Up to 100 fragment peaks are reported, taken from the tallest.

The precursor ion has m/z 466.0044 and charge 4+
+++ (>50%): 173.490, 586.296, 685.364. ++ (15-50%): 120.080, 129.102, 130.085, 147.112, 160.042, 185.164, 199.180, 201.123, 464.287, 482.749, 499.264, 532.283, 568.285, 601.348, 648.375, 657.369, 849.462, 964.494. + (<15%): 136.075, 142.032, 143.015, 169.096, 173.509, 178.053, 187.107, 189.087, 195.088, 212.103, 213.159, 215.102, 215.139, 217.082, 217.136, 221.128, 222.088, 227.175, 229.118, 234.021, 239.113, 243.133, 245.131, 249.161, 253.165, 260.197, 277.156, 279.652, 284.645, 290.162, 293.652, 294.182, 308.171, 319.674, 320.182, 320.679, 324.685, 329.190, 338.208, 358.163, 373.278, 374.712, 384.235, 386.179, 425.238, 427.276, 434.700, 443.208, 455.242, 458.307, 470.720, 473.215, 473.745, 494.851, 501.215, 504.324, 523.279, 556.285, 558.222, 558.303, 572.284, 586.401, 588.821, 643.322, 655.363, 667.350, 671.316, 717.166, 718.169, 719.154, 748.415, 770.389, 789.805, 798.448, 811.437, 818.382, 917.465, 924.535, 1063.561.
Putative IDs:
  LRNDSVIVDTFHGLFK [0.99]
Modified residues: none
Calculated mass: 1859.9894 Da
Explained intensity: 64%
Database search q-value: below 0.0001
Organism: Mus musculus
Observed mass: 1859.988 Da
Assigned peaks: 147.11 = y1; 294.18 = y2; 464.29 = y4; 601.35 = y5; 201.12 = y5+++; 748.42 = y6; 374.71 = y6++; 849.46 = y7; 425.24 = y7++; 964.49 = y8; 482.75 = y8++; 1063.56 = y9; 532.28 = y9++; 588.82 = y10++; 384.24 = b3; 499.26 = b4; 586.30 = b5; 293.65 = b5++; 685.36 = b6; 798.45 = b7; 523.28 = b14+++; 129.10 = y1-H2O; 130.09 = y1-NH3; 277.16 = y2-NH3; 473.75 = y8-H2O++; 253.17 = b2-NH3; 568.29 = b5-H2O; 284.65 = b5-H2O++; 667.35 = b6-H2O; 558.30 = a5; 657.37 = a6; 169.10 = internal SV-H2O; 185.16 = internal VI-CO; 187.11 = internal SV; 189.09 = internal DT-CO; 195.09 = internal HG; 213.16 = internal VI; 215.10 = internal VD; 217.08 = internal DT; 308.17 = internal HGL; 386.18 = internal RND; 443.21 = internal TFHG; 455.24 = internal FHGL; 473.22 = internal RNDS; 120.08 = immonium F

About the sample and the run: The sample analysed here came from Mus musculus. Digestion: trypsin. Fragmentation: HCD; instrument: Orbitrap Fusion Lumos.